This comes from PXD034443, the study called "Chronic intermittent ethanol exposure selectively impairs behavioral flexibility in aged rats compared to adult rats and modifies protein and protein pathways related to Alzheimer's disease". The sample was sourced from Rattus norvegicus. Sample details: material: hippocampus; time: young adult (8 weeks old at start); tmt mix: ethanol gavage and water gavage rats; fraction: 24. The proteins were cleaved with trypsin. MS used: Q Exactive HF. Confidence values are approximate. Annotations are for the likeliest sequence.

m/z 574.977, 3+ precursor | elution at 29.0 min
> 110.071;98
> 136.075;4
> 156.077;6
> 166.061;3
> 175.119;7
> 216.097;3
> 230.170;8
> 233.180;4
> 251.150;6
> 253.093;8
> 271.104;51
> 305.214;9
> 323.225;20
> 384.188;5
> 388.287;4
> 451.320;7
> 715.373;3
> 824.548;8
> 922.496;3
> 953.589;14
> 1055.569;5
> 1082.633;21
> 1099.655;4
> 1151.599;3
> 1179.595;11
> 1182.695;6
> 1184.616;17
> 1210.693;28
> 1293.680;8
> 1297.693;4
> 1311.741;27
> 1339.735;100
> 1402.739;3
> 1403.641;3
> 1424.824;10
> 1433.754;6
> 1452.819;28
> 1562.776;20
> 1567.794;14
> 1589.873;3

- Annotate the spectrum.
  H immonium = 110.071, internal LH = 251.150, y2-H2O = 253.093, y2 = 271.104, intact tag = 305.214, y3 = 384.188, b2 = 824.548, b3 = 953.589, b4 = 1082.633, a5 = 1182.695, b5 = 1210.693, a6 = 1311.741, b6 = 1339.735, a7 = 1424.824, b7 = 1452.819, b8 = 1589.873

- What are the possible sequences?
  [+304.2071]-SK[+304.2071]EEQELHD
How sure: 99%

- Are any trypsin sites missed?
  No cut occurred after K2, so the count is 1.

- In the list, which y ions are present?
  y2 and y3.

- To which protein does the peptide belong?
  Neuronal membrane glycoprotein M6-a (Gpm6a, Q812E9), residues 256 to 264.